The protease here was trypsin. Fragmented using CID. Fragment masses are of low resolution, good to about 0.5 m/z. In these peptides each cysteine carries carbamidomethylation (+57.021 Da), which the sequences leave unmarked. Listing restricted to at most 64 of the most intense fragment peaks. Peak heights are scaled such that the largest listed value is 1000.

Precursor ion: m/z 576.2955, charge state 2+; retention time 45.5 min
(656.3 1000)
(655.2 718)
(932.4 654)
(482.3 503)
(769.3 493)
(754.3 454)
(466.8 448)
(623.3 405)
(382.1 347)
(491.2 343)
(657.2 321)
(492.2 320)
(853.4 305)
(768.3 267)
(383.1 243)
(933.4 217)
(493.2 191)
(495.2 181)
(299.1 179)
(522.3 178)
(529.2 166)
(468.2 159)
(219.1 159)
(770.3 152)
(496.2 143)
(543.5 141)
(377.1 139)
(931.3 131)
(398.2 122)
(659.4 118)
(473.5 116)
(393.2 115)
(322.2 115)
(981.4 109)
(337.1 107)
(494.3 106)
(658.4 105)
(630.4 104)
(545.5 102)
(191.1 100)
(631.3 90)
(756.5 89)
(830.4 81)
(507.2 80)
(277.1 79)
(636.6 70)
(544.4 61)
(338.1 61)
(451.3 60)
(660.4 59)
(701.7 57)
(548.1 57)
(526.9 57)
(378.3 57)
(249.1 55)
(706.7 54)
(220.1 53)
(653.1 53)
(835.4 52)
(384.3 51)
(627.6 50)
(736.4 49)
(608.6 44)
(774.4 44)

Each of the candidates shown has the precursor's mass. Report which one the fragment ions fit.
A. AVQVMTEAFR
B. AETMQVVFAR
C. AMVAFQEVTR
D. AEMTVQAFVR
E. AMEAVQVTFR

The answer is A, AVQVMTEAFR.

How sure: confident
Annotation:
754.3: y6
623.3: y5
491.2: y8^2
853.4: y7
299.1: b3
522.3: y4
529.2: b5
398.2: b4
393.2: y3
322.2: y2
981.4: y8
630.4: b6
830.4: b8
835.4: y7-18
736.4: y6-18